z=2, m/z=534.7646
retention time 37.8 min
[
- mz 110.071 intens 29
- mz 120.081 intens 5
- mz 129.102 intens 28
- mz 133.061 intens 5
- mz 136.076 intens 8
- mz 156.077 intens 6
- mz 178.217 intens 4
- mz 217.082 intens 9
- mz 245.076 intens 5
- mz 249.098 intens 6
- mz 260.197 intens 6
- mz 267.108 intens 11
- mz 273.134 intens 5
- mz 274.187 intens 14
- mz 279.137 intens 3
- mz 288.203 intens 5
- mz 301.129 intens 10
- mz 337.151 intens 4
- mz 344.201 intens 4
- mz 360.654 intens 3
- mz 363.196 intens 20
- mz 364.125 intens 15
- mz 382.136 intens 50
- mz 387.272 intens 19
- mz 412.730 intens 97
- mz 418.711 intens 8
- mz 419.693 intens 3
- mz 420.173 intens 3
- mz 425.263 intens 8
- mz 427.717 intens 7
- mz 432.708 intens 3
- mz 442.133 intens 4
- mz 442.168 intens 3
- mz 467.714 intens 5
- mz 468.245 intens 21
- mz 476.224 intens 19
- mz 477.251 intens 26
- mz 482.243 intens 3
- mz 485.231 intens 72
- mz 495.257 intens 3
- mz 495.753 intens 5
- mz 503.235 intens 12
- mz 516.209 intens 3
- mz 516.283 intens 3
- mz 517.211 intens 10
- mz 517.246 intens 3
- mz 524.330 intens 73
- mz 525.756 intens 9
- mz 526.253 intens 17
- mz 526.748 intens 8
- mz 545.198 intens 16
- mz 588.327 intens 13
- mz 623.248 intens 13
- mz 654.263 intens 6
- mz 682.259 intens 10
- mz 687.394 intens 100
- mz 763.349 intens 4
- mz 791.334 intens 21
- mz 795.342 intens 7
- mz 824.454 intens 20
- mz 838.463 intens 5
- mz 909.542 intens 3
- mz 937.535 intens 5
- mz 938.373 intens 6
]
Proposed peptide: DEHYHIRV [99%]
Modifications: none
Chemical formula: C47H69N15O14
Calculated monoisotopic mass: 1067.5148 Da
Intensity explained: 66%
Cleavages seen: 7 of 7
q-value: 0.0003
Organism: Homo sapiens
Stretches of unproven order: none
What each peak is:
- immonium H, 110.071
- immonium Y, 136.076
- a2, 217.082
- b2, 245.076
- internal EH-H2O, 249.098
- internal EH, 267.108
- internal HY-CO, 273.134
- y2, 274.187
- internal HY, 301.129
- y5^2, 344.201
- b3-H2O, 364.125
- b3, 382.136
- y3, 387.272
- y6^2, 412.730
- b7-NH3^2, 467.714
- y7-H2O^2, 468.245
- b7^2, 476.224
- y7^2, 477.251
- y4, 524.330
- precursor-H2O^2, 525.756
- precursor-NH3^2, 526.253
- b4, 545.198
- a5, 654.263
- b5, 682.259
- y5, 687.394
- b6, 795.342
- y6, 824.454

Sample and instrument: The sample derives from Homo sapiens. No protease was added before measurement. Spectra from Orbitrap Fusion Lumos, fragmentation method HCD.